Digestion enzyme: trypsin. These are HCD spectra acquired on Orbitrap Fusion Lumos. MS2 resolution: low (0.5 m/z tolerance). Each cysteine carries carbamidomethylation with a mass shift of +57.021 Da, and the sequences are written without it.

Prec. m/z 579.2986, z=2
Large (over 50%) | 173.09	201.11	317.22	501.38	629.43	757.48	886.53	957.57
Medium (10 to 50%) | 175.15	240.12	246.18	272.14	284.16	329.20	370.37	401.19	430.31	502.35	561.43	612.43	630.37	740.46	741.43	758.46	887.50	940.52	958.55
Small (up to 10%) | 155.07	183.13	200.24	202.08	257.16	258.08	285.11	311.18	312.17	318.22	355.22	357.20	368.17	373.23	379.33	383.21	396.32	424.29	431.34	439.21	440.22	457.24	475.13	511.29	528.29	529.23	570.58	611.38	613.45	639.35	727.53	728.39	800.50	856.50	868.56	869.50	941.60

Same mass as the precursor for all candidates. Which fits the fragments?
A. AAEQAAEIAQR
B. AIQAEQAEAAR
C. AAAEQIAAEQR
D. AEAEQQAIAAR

D. The matched b and y ions number 5 for A, 3 for B, 1 for C and 15 for D.

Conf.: secure
Fragment ions:
  173.09 a2
  175.15 y1
  183.13 b2-H2O
  201.11 b2
  246.18 y2
  272.14 b3
  317.22 y3
  373.23 a4
  379.33 y7++
  383.21 b4-H2O
  401.19 b4
  430.31 y4
  431.34 y4 isotope
  501.38 y5
  502.35 y5 isotope
  511.29 b5-H2O
  529.23 b5
  611.38 y6-H2O
  612.43 y6-NH3
  613.45 y6-NH3 isotope
  629.43 y6
  630.37 y6 isotope
  639.35 b6-H2O
  728.39 b7
  740.46 y7-NH3
  741.43 y7-NH3 isotope
  757.48 y7
  758.46 y7 isotope
  868.56 y8-H2O
  869.50 y8-NH3
  886.53 y8
  887.50 y8 isotope
  940.52 y9-NH3
  941.60 y9-NH3 isotope
  957.57 y9
  958.55 y9 isotope